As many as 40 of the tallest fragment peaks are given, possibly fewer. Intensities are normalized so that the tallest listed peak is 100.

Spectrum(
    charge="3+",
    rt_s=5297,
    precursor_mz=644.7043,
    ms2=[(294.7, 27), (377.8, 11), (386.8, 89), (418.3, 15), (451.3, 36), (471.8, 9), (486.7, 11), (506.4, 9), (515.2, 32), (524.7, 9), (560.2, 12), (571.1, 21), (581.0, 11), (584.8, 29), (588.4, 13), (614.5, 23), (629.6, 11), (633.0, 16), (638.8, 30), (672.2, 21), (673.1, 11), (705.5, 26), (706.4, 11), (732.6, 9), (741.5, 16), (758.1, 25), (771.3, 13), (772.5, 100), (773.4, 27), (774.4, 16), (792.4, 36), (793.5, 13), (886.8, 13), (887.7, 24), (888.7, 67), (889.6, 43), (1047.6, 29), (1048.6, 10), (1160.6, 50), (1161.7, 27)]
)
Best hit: (tmtpro)-ISAESPTGLPSHK(tmtpro), probability 99%
PTMs: a TMTpro tag on the N-terminus and a TMTpro tag on K13
Theoretical neutral mass: 1931.0973 Da
Precursor error: -3.2 ppm
Matched intensity: 70%
Backbone bonds with an ion: 9 of 12
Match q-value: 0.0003
Taxon: Homo sapiens
Measured neutral mass: 1931.091 Da
Order not fixed by the main ion series: S2-E4, P6-T7
Marked peaks:
y2²⁺	294.7
y4²⁺	386.8
b1	418.3
y1	451.3
y6²⁺	471.8
b8-H2O²⁺	515.2
b8²⁺	524.7
y8²⁺	571.1
b9²⁺	581.0
y2	588.4
y9²⁺	614.5
b10²⁺	629.6
precursor-H2O³⁺	638.8
b4	705.5
b4 isotope	706.4
b12-H2O²⁺	732.6
b12²⁺	741.5
y12²⁺	758.1
y4	772.5
y4 isotope	773.4
b5	792.4
b5 isotope	793.5
b8	1047.6
b8 isotope	1048.6
b9	1160.6
b9 isotope	1161.7

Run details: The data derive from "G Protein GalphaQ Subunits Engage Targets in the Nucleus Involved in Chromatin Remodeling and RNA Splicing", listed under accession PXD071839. The material is from Homo sapiens. The sample: strain: HEK293A; material: cells; extract: streptavidin pulldown of biotinylated proteins; multiplexed conditions: Galphaq(Q209L)-TurboID, Galphaq(wild type)-TurboID, TurboID-CaaX control. The protease used was trypsin. MS instrument: Orbitrap Fusion | fragmentation: CID. MS2 resolution: low (0.5 m/z tolerance).